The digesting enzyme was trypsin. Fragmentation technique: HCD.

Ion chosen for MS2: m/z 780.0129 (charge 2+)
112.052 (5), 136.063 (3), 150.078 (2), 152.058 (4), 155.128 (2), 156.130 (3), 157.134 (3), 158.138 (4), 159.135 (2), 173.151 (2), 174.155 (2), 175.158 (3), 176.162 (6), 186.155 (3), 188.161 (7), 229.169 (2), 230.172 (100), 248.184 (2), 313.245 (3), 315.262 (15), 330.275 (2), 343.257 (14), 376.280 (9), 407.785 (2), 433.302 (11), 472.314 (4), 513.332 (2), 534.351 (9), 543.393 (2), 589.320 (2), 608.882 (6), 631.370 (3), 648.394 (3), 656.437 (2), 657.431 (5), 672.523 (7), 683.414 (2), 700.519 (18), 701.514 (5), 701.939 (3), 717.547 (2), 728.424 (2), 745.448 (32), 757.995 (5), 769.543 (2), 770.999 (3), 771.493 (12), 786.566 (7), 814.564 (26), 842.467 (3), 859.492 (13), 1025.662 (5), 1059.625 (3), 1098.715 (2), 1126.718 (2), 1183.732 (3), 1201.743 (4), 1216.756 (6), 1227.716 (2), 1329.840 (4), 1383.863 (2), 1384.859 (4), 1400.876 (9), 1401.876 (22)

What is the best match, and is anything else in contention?
(tmt)-IK(tmt)NPNTGK(tmt)
How sure: probable
Alternative assignments: n/a

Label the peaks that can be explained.
376.280 (y1), 433.302 (y2), 534.351 (y3), 648.394 (y4), 745.448 (y5), 859.492 (y6), 1216.756 (y7), 608.882 (y7++), 343.257 (b1), 700.519 (b2), 814.564 (b3), 1025.662 (b5), 513.332 (b5++), 1126.718 (b6), 1183.732 (b7), 631.370 (y4-NH3), 728.424 (y5-NH3), 842.467 (y6-NH3), 315.262 (a1), 672.523 (a2), 786.566 (a3), 1098.715 (a6), 770.999 (prec-H2O++), 771.493 (prec-NH3++), 472.314 (int. K(tmt)N), 683.414 (int. K(tmt)NPN), 230.172 (tag ion)

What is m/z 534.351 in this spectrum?
The signal at m/z 534.351 is annotated y3: the last 3 residues (TGK), charge 1+.

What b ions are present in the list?
b1, b2, b3, b5, b6 and b7.